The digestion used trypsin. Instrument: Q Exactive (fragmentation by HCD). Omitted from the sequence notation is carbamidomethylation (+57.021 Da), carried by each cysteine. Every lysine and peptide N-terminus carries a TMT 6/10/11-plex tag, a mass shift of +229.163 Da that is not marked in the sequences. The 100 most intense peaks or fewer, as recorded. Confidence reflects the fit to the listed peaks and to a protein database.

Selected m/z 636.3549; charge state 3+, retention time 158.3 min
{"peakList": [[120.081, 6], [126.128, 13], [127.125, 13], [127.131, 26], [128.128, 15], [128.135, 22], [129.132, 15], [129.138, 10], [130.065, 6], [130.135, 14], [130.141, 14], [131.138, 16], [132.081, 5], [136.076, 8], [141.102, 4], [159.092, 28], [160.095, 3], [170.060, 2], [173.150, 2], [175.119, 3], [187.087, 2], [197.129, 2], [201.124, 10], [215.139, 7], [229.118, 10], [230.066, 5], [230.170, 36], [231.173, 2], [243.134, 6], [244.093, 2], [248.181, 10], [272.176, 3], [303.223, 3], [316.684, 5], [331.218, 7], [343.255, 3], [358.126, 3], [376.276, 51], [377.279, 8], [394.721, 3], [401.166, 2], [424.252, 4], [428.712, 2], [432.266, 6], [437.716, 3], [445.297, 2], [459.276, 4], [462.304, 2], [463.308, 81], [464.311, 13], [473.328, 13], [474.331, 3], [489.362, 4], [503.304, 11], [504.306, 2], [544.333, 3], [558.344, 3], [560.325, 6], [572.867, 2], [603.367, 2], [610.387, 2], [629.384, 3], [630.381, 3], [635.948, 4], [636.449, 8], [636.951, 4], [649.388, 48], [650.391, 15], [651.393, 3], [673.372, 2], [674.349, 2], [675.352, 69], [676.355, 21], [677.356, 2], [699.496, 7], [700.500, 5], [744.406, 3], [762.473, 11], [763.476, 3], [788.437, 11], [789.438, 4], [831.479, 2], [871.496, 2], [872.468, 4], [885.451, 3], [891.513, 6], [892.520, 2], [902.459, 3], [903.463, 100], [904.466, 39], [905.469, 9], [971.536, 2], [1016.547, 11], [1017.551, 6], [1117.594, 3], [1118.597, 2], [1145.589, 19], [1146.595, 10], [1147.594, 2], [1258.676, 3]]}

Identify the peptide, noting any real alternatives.
TTAGDIDIELWSK (99%)

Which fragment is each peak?
126.128 reporter ion; 127.125 reporter ion; 127.131 reporter ion; 128.128 reporter ion; 128.135 reporter ion; 129.132 reporter ion; 129.138 reporter ion; 130.135 reporter ion; 130.141 reporter ion; 131.138 reporter ion; 159.092 imm(W); 160.095 imm(W) isotope; 201.124 internal DI-CO; 215.139 internal IE-CO; 229.118 internal DI; 230.170 cleaved tag; 231.173 cleaved tag isotope; 243.134 internal IE; 244.093 internal AGD; 303.223 a1; 316.684 y3-NH3++; 331.218 b1; 376.276 y1; 377.279 y1 isotope; 401.166 internal GDID; 432.266 b2; 445.297 y2-H2O; 463.308 y2; 464.311 y2 isotope; 503.304 b3; 504.306 b3 isotope; 560.325 b4; 649.388 y3; 650.391 y3 isotope; 651.393 y3 2nd isotope; 675.352 b5; 676.355 b5 isotope; 677.356 b5 2nd isotope; 762.473 y4; 763.476 y4 isotope; 788.437 b6; 789.438 b6 isotope; 885.451 b7-H2O; 891.513 y5; 892.520 y5 isotope; 903.463 b7; 904.466 b7 isotope; 905.469 b7 2nd isotope; 1016.547 b8; 1017.551 b8 isotope; 1117.594 a9; 1118.597 a9 isotope; 1145.589 b9; 1146.595 b9 isotope; 1147.594 b9 2nd isotope; 1258.676 b10

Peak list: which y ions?
y1, y2, y3, y4 and y5.